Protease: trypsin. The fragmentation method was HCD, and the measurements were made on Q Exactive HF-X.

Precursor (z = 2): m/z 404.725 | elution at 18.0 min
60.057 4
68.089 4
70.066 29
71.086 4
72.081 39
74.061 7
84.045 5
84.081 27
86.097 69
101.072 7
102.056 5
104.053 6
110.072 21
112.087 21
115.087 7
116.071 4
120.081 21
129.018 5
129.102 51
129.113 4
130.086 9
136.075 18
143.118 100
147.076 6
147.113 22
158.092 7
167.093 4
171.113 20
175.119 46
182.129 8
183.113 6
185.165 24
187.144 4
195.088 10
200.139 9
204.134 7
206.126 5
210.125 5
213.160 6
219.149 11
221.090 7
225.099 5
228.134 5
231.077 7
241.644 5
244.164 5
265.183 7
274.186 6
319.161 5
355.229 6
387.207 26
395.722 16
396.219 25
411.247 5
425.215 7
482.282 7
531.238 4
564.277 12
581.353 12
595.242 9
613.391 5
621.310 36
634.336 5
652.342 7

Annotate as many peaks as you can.
86.097 = Imm-L/I, 112.087 = Imm-R-NH3, 129.113 = Imm-R, 136.075 = Imm-Y, 143.118 = a2, 158.092 = y1-NH3, 171.113 = b2, 175.119 = y1, 200.139 = a3, 210.125 = b3-H2O, 228.134 = b3, 395.722 = precursor-H2O++, 425.215 = y3, 621.310 = y5-NH3, 634.336 = b6

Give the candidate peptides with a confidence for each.
GIGRYSR - 0.90

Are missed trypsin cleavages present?
1, C-terminal to R4.